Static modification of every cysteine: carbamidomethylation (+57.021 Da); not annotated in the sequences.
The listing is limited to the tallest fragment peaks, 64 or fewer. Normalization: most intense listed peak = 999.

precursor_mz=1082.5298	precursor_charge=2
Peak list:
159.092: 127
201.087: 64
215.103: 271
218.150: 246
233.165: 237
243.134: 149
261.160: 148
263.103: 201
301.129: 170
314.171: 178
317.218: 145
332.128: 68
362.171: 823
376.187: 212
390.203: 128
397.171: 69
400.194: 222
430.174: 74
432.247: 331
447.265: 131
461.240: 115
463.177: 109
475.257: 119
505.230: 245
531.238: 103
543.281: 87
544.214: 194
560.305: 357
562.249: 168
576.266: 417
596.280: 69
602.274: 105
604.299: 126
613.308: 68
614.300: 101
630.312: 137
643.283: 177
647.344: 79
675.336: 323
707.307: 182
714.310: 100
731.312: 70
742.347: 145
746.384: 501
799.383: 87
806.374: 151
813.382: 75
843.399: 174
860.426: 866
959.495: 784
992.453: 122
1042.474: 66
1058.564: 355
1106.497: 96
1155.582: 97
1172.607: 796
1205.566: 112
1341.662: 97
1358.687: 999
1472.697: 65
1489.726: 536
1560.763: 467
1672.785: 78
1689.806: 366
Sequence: VDFIEAMWNVVNWQDVAK, 0.99
Mods: none; Formula: C100H146N24O28S; Calculated monoisotopic mass: 2163.0459 Da; Backbone bonds with an ion: 15 of 17; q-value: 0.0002; Organism: Streptomyces rimosus; Measured neutral mass: 2163.045 Da; Stretches of unproven order: V1-D2, A17-K18
Identified fragments: 159.092: imm(W) | 201.087: int. EA | 215.103: b2 | 218.150: y2 | 233.165: int. FI-28 | 243.134: int. IE | 261.160: int. FI | 263.103: int. DF | 301.129: int. WN | 314.171: int. IEA | 317.218: y3 | 332.128: int. EAM | 362.171: b3 | 376.187: int. DFI | 390.203: int. FIE | 430.174: int. WQD | 432.247: y4 | 461.240: int. FIEA | 475.257: b4 | 505.230: int. DFIE | 531.238: int. MWNV | 543.281: y5-17 | 544.214: int. NWQD | 560.305: y5 | 604.299: b5 | 647.344: a6 | 675.336: b6 | 746.384: y6 | 806.374: b7 | 843.399: y7-17 | 860.426: y7 | 959.495: y8 | 992.453: b8 | 1058.564: y9 | 1106.497: b9 | 1155.582: y10-17 | 1172.607: y10 | 1205.566: b10 | 1341.662: y11-17 | 1358.687: y11 | 1472.697: y12-17 | 1489.726: y12 | 1560.763: y13 | 1672.785: y14-17 | 1689.806: y14

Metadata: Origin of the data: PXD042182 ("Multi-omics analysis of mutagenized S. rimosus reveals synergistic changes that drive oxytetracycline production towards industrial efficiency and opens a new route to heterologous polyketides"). Sample source (organism): Streptomyces rimosus subsp. rimosus. Recorded for this sample: material: cells. enzyme=trypsin. Instrument used: Q Exactive HF. Processing: isotope clusters collapsed and converted to charge 1; other peaks left as measured.